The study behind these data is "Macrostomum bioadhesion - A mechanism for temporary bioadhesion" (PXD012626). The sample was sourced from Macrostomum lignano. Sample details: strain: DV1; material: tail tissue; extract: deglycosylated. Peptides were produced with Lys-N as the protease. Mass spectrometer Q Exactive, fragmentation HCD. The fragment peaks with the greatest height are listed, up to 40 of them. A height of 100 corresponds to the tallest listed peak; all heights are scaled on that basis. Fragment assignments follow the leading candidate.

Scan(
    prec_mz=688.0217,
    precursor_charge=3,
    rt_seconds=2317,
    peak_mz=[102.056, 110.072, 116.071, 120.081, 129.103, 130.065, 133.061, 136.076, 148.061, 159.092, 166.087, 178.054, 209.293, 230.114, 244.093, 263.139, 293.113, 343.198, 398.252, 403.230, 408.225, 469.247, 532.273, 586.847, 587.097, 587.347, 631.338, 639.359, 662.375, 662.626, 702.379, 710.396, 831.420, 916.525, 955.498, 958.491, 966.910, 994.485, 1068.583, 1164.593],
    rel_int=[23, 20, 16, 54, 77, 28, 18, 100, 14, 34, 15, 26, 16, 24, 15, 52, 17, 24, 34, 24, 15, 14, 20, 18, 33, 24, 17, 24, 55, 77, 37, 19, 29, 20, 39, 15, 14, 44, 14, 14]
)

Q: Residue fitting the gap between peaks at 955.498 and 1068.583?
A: A residue mass of 113.084, that of leucine or isoleucine (L/I), matches the observed gap of 113.085.

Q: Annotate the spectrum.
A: imm. Y = 136.076, y8 = 994.485, b11 = 955.498, y6 = 702.379, b4 = 398.252, y7 = 831.420, y3 = 403.230, b7 = 639.359, imm. E = 102.056, y4 = 532.273, b8 = 710.396, y5 = 631.338, b11-H2O^2 = 469.247, b12 = 1068.583, y10 = 1164.593

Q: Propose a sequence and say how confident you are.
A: RAAVPSGASTGIYEAVELRD (prob. 90%)